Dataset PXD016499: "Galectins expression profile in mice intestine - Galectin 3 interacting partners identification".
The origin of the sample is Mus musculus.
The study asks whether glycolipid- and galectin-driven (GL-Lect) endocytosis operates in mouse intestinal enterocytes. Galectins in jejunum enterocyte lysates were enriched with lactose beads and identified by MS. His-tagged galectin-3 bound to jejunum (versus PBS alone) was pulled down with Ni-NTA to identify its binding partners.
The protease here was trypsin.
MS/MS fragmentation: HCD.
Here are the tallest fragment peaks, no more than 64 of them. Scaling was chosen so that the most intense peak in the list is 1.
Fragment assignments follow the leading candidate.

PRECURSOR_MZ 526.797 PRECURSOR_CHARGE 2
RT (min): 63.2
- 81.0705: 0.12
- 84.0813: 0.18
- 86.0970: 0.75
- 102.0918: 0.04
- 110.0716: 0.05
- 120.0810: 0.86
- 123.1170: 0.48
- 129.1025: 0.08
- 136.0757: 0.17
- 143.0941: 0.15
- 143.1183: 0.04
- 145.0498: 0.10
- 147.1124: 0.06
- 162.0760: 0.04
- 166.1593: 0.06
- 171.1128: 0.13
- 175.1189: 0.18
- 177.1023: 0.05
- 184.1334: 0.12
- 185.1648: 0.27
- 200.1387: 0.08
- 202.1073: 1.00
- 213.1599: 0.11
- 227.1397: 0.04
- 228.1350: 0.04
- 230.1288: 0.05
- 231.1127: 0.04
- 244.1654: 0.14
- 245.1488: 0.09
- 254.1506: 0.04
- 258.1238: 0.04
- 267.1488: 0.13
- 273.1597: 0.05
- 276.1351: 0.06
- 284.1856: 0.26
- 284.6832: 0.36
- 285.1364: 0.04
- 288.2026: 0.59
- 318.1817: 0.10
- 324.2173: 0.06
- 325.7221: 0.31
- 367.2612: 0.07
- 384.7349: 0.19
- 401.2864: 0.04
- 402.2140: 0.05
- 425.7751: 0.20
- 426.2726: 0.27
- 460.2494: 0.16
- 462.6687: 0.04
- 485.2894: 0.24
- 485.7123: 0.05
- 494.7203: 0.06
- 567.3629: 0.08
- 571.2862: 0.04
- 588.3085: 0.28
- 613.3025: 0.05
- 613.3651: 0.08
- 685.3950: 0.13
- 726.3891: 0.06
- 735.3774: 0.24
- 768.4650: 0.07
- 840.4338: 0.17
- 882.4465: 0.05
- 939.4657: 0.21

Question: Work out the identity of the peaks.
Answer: 175.1189 = y1; 613.3025 = y4; 726.3891 = y5; 840.4338 = y6; 213.1599 = b2; 185.1648 = a2; 86.0970 = immonium L/I; 120.0810 = immonium F; 136.0757 = immonium Y

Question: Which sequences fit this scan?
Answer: VLNLQYFR, secure, 98%